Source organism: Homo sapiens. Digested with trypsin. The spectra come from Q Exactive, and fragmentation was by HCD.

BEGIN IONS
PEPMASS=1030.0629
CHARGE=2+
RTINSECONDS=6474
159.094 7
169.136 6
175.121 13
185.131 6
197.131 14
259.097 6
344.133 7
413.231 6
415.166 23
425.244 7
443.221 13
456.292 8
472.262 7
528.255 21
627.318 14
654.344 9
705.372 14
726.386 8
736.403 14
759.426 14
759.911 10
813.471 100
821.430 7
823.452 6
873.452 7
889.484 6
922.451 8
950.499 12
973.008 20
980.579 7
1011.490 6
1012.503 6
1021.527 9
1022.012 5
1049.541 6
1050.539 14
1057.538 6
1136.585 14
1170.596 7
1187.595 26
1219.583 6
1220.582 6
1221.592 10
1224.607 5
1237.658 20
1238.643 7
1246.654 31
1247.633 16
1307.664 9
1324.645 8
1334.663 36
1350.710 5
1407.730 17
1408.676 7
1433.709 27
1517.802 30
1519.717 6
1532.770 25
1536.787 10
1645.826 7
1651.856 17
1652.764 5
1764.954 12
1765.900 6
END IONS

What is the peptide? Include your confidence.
{"ALEEVPIHIEDPPFPSLR": "99%"}

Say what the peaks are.
175.121,y1
813.471,y7
1057.538,y9
1170.596,y10
1307.664,y11
654.344,y11^2+
1517.802,y13
759.426,y13^2+
873.452,y15^2+
185.131,b2
443.221,b4
889.484,b8
1246.654,b11
1021.527,prec-NH3^2+

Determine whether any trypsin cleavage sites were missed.
Missed cleavages: none.

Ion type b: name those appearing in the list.
b2, b4, b8 and b11.